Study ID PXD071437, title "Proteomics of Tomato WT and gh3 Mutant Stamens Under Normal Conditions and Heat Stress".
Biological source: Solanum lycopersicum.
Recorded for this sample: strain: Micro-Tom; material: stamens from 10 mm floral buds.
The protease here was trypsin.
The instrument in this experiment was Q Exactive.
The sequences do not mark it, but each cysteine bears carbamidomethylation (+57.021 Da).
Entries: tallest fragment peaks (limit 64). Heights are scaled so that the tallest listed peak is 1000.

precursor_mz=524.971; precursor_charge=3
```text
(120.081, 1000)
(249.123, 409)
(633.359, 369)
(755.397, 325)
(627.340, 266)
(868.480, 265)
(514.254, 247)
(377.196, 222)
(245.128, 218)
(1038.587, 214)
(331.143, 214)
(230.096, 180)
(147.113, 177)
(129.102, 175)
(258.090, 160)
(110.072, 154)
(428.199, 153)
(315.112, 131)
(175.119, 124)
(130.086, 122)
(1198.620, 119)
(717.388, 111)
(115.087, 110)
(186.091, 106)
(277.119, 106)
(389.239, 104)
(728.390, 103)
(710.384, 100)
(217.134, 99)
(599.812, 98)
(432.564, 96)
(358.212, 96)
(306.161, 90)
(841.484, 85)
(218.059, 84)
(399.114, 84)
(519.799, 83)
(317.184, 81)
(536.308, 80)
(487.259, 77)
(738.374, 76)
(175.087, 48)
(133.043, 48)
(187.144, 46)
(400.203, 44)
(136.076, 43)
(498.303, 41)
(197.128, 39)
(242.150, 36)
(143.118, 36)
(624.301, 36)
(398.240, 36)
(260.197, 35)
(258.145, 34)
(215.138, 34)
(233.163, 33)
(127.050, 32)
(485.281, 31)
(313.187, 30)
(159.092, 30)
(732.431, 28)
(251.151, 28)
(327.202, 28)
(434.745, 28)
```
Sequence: KQQIETIVPFIEK
Assignment confidence: confident
Also possible: none
Modified residues: none
Explained intensity: 37%
Bond coverage: 8 of 12
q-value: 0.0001
Order taken from the database: K1-I4, I11-E12
Explained peaks:
120.081  b2-H2O++
129.102  y1-H2O
130.086  y1-NH3
147.113  y1
258.145  y2-H2O
317.184  y5++
358.212  int(PFI)
389.239  y3
487.259  int(PFIE)
498.303  b4
536.308  y4
627.340  b5
633.359  y5
710.384  b6-H2O
728.390  b6
732.431  y6
841.484  b7